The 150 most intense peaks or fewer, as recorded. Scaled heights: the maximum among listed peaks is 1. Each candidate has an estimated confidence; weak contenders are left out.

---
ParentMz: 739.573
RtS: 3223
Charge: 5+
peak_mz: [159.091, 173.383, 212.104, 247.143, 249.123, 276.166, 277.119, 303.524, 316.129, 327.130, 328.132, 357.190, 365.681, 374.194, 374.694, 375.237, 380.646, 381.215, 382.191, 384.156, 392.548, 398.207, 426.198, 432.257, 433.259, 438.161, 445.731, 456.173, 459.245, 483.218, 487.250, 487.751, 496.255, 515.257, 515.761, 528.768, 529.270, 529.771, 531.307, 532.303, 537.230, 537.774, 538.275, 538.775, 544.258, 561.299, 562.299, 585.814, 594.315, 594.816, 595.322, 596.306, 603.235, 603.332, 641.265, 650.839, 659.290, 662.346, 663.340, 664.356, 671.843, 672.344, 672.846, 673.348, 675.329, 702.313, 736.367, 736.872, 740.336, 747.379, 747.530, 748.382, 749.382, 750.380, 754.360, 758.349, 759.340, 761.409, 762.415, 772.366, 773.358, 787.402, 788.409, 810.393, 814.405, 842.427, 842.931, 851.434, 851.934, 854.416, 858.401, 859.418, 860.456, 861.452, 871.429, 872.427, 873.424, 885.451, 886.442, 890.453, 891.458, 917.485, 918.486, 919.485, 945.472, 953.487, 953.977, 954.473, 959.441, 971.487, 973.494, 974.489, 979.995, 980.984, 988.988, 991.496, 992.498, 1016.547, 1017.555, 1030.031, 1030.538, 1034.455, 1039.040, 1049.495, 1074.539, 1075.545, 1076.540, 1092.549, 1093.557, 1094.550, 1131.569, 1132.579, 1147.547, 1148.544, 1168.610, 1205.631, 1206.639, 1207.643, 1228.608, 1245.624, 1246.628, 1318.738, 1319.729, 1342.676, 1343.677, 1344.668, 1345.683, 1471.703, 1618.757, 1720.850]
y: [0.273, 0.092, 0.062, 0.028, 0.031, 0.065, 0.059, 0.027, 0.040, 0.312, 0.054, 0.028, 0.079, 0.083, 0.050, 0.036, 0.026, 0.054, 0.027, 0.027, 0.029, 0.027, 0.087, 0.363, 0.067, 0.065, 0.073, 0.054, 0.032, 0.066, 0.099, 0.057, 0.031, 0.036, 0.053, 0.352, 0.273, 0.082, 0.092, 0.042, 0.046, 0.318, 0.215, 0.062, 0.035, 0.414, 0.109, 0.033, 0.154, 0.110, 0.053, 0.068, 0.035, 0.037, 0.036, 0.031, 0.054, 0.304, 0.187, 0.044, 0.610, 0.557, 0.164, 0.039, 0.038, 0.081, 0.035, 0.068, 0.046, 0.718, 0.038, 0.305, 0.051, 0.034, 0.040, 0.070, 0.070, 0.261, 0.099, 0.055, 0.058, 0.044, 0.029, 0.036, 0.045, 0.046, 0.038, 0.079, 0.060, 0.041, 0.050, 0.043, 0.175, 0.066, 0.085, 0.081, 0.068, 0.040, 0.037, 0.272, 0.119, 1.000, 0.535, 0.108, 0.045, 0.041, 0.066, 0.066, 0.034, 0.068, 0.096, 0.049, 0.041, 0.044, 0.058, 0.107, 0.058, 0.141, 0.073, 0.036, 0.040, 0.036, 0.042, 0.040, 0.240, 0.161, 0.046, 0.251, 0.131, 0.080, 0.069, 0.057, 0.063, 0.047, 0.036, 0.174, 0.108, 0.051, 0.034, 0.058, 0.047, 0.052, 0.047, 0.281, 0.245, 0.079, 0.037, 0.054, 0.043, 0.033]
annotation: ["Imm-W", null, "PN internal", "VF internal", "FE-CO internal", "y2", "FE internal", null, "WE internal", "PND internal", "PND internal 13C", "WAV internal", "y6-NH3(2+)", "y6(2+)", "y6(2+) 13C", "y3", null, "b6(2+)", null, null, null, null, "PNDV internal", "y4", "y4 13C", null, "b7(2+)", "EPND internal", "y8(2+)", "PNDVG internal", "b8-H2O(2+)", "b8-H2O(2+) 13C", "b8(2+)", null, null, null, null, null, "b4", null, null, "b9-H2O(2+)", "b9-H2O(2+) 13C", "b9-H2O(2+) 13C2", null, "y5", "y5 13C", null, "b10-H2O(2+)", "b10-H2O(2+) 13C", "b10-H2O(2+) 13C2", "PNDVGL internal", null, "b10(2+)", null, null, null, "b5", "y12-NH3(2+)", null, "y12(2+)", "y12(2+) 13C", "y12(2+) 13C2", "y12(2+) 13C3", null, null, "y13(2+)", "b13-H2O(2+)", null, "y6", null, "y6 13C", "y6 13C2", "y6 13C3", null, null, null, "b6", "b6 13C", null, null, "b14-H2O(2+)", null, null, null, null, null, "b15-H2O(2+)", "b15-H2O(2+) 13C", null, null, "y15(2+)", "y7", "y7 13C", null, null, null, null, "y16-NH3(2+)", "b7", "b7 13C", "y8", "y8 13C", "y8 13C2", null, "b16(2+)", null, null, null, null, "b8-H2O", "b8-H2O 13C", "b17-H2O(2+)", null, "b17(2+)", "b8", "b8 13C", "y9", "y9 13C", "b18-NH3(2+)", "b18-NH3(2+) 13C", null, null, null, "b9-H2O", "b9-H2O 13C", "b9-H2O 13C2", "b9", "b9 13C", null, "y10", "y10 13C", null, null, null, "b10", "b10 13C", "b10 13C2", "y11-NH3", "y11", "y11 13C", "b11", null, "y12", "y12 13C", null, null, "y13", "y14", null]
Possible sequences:
1) RLFNMVETTILDGTQWAVFEPNDVGLWEGVTR (confidence 99%)
Molecular formula: C167H253N43O50S
Calculated monoisotopic mass: 3692.8297 Da
Cleavages seen: 23 of 31
Organism: Ferrimicrobium acidiphilum
Observed mass: 3692.829 Da

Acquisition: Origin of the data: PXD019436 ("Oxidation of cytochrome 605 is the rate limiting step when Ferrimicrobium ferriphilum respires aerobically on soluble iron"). Sample organism: Ferrimicrobium acidiphilum DSM 19497. Sample details: strain: DSM 19497; material: cells. Cleaved with trypsin. Fragmentation: HCD; instrument: Orbitrap Fusion.